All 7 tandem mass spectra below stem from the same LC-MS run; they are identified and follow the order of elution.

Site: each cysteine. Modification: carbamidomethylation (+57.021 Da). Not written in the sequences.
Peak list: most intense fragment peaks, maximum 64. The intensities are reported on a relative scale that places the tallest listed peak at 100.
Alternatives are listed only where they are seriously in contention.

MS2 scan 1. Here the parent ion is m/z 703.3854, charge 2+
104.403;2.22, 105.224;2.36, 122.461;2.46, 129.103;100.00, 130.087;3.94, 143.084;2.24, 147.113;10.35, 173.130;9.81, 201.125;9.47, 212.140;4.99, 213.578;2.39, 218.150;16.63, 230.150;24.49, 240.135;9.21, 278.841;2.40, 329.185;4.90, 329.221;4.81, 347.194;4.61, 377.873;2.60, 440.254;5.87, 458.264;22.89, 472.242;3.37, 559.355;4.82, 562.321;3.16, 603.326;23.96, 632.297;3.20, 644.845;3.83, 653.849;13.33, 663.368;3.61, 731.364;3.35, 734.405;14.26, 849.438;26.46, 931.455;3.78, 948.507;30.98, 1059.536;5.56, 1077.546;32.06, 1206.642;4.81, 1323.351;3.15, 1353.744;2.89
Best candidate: VTKEVDATSKEAK, firm, 99%
Modified residues: none | Explained intensity: 88% | Measured neutral mass: 1404.756 Da | Order not shown by the fragments: S9-K10
Fragment ions: y1+ = 147.113, y2+ = 218.150, y3+ = 347.194, y5+ = 562.321, y6+ = 663.368, y7+ = 734.405, y8+ = 849.438, y9+ = 948.507, y10+ = 1077.546, y11++ = 603.326, y12++ = 653.849, b2+ = 201.125, b3+ = 329.221, b4+ = 458.264, y1-H2O+ = 129.103, y1-NH3+ = 130.087, y3-H2O+ = 329.185, y10-H2O+ = 1059.536, y12-H2O++ = 644.845, b4-H2O+ = 440.254, a2+ = 173.130, internal-TK-H2O = 212.140, internal-TK = 230.150, internal-KEVD = 472.242

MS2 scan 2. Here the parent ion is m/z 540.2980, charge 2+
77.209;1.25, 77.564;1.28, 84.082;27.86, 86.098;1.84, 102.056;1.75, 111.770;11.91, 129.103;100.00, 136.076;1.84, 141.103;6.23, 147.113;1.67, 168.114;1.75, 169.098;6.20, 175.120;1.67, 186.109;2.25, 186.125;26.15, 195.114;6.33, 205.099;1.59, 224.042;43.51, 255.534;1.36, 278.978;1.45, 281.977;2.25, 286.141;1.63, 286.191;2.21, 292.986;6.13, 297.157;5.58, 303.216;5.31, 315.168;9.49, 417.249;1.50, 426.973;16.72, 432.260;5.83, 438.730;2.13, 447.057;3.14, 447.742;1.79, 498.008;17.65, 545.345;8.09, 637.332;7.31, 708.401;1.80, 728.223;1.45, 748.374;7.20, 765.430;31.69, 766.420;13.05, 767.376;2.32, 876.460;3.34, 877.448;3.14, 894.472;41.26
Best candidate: GKEGYIERK, firm, 99%
Modified residues: none | Explained intensity: 65% | Measured neutral mass: 1078.581 Da | Order not shown by the fragments: G1-K2
Fragment ions: y1+ = 147.113, y2+ = 303.216, y3+ = 432.260, y4+ = 545.345, y5+ = 708.401, y6+ = 765.430, y7+ = 894.472, y7++ = 447.742, b2+ = 186.125, b3+ = 315.168, y1-H2O+ = 129.103, y2-NH3+ = 286.191, y7-H2O+ = 876.460, y7-NH3+ = 877.448, y7-H2O++ = 438.730, b2-H2O+ = 168.114, b2-NH3+ = 169.098, b3-H2O+ = 297.157, imm K-NH3 = 84.082, imm L/I = 86.098, imm E = 102.056, imm Y = 136.076

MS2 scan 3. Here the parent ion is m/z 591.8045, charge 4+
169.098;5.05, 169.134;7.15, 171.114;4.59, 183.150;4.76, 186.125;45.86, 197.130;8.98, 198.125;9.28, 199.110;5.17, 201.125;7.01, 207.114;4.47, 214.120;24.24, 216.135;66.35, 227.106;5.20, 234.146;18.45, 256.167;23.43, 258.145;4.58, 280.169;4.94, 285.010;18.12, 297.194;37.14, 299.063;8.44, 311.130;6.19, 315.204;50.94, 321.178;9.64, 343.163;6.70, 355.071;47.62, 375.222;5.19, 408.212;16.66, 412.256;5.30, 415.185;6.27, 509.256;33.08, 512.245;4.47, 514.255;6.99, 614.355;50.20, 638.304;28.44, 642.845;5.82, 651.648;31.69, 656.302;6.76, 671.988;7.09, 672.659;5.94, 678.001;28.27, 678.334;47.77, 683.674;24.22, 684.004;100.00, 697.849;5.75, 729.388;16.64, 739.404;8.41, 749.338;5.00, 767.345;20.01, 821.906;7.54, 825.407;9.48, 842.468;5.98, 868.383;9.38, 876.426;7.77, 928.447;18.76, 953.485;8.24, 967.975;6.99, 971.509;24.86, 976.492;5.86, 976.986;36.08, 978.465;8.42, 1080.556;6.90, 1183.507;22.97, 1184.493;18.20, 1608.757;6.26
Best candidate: SKVPPSTQ(+0.98)VKKGEETEETSSSK, good, 95%
Modified residues: deamidation on Q8 | Explained intensity: 57% | Measured neutral mass: 2363.189 Da | Order not shown by the fragments: S1-K2, S6-K10, G12-E14, S21-K22
Fragment ions: y2+ = 234.146, y3+ = 321.178, y4+ = 408.212, y5+ = 509.256, y6+ = 638.304, y7+ = 767.345, y8+ = 868.383, y11+ = 1183.507, y12++ = 656.302, y17++ = 928.447, y18++ = 976.986, y18+++ = 651.648, y19+++ = 684.004, b2+ = 216.135, b3+ = 315.204, b4+ = 412.256, y7-H2O+ = 749.338, y15-H2O++ = 825.407, y16-NH3++ = 876.426, y18-H2O++ = 967.975, b2-H2O+ = 198.125, b2-NH3+ = 199.110, b3-H2O+ = 297.194, internal-VP-CO = 169.134, internal-KG = 186.125, internal-VP = 197.130, internal-PSTQ(+0.98) = 415.185, internal-PSTQ(+0.98)V = 514.255

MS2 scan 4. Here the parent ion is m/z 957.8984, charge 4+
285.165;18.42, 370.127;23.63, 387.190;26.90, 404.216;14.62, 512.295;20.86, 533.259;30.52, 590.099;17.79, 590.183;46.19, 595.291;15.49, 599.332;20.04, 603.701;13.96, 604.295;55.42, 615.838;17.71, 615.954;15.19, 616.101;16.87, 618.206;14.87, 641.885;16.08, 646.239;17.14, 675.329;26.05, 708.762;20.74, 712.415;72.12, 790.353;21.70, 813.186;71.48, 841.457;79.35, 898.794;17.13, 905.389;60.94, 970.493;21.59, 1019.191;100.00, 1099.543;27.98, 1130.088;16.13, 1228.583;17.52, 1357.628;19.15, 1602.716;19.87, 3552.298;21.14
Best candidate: RQGGLSLEEEEEEDANSESEGSSSEEEDDAAEQEK, good, 90%
Modified residues: none | Explained intensity: 53% | Measured neutral mass: 3827.564 Da | Order not shown by the fragments: R1-Q2, G3-L5, E13-E27, Q33-K35
Fragment ions: y3+ = 404.216, y4+ = 533.259, y5+ = 604.295, y6+ = 675.329, y7+ = 790.353, y8+ = 905.389, b2+ = 285.165, b5+ = 512.295, b6+ = 599.332, b7+ = 712.415, b8+ = 841.457, b9+ = 970.493, b10+ = 1099.543, b11+ = 1228.583, b12+ = 1357.628, y3-NH3+ = 387.190

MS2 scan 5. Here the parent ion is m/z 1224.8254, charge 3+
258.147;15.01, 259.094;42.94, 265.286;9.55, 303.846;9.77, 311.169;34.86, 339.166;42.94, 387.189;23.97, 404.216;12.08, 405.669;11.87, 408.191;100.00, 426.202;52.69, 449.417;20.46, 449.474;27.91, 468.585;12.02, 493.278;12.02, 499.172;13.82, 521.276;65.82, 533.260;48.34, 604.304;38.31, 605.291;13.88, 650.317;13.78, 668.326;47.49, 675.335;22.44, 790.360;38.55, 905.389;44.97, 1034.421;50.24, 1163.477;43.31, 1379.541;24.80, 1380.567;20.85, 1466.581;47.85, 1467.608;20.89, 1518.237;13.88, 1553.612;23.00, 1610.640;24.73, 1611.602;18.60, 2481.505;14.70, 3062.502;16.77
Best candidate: QGGLSLEEEEEEDANSESEGSSSEEEDDAAEQEK, good, 90%
Modified residues: none | Explained intensity: 59% | Measured neutral mass: 3671.454 Da | Order not shown by the fragments: Q1-E19, S23-E24, Q32-K34
Fragment ions: y3+ = 404.216, y4+ = 533.260, y5+ = 604.304, y6+ = 675.335, y7+ = 790.360, y8+ = 905.389, y9+ = 1034.421, y10+ = 1163.477, y12+ = 1379.541, y13+ = 1466.581, y14+ = 1553.612, y15+ = 1610.640, y2-H2O+ = 258.147, y3-NH3+ = 387.189, b4-NH3+ = 339.166, b5-NH3+ = 426.202, b7-NH3+ = 668.326, internal-EE = 259.094

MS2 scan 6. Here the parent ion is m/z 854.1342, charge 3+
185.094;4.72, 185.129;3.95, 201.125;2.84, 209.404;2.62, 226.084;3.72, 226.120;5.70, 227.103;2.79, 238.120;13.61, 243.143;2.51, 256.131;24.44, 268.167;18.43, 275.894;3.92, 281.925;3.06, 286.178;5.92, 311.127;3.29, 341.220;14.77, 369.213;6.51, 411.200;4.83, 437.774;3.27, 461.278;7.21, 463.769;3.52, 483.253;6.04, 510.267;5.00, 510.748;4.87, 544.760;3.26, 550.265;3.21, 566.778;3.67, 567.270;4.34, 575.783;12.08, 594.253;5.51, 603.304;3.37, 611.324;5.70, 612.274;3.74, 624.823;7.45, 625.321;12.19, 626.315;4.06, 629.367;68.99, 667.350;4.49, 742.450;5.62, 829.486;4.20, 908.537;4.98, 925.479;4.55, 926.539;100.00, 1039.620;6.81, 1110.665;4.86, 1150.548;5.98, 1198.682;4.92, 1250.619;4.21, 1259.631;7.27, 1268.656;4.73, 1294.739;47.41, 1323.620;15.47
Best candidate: QNEKEKPQANVPSALPSLPAGSGLK, good, 90%
Modified residues: none | Explained intensity: 70% | Measured neutral mass: 2559.381 Da | Order not shown by the fragments: Q1-V11, P12-S13, P19-A20, G21-K25
Fragment ions: y5+ = 461.278, y7+ = 629.367, y8+ = 742.450, y9+ = 829.486, y10+ = 926.539, y10++ = 463.769, y11+ = 1039.620, y12+ = 1110.665, y14+ = 1294.739, y10-H2O+ = 908.537, b2-NH3+ = 226.084, b5-NH3+ = 612.274, b10-NH3+ = 1150.548, b10-NH3++ = 575.783, b11-H2O++ = 624.823, b11-NH3++ = 625.321, internal-PS = 185.094, internal-AL = 185.129, internal-SL = 201.125, internal-PQ = 226.120, internal-PSA-H2O = 238.120, internal-PSA = 256.131, internal-PSAL = 369.213, internal-PQAN = 411.200

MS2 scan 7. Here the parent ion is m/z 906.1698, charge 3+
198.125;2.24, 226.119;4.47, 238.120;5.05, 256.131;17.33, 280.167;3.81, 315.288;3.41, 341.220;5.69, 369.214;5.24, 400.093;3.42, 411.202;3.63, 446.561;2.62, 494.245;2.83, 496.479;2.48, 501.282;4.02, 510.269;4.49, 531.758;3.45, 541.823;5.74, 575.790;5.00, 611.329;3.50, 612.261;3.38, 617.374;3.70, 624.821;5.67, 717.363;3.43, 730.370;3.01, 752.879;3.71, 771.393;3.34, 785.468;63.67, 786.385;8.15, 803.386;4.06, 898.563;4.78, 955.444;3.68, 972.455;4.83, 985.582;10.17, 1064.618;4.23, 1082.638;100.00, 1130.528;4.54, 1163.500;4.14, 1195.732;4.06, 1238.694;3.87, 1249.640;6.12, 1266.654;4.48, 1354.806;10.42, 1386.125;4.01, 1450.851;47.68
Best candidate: QNEKEKPQANVPSALPSLPAGSGLKR, good, 90%
Modified residues: none | Explained intensity: 78% | Measured neutral mass: 2715.488 Da | Order not shown by the fragments: Q1-V11, P12-A14, P19-A20, G21-R26
Fragment ions: y6+ = 617.374, y8+ = 785.468, y9+ = 898.563, y10+ = 985.582, y11+ = 1082.638, y11++ = 541.823, y12+ = 1195.732, y15+ = 1450.851, b11+ = 1266.654, y11-H2O+ = 1064.618, b5-NH3+ = 612.261, b10-NH3++ = 575.790, b11-NH3+ = 1249.640, b11-H2O++ = 624.821, b13-NH3++ = 717.363, b14-NH3++ = 752.879, internal-PQ-CO = 198.125, internal-PQ = 226.119, internal-PSA-H2O = 238.120, internal-PSA = 256.131, internal-PSAL = 369.214, internal-PQAN = 411.202, internal-PQANV = 510.269

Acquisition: The sample originates from Homo sapiens. The study characterizes post-translational modifications of mammalian Bcnt/Cfdp1 protein, which shows unusual mobility on SDS-PAGE and is acetylated in vitro by CREB-binding protein. Bcnt protein acetylated in vitro and Bcnt isolated from cells (in vivo) were digested with trypsin or Asp-N and analyzed by LC-MS/MS to map phosphorylation and acetylation sites. Bcnt protein (in vitro CBP-acetylated or purified from cells) digested with trypsin or Asp-N; LC-MS/MS on Q Exactive for phosphorylation and acetylation site mapping. Sample conditions: method: trypsin digestion; ptm analysed: acetylation. Enzyme: trypsin. Ions fragmented via HCD.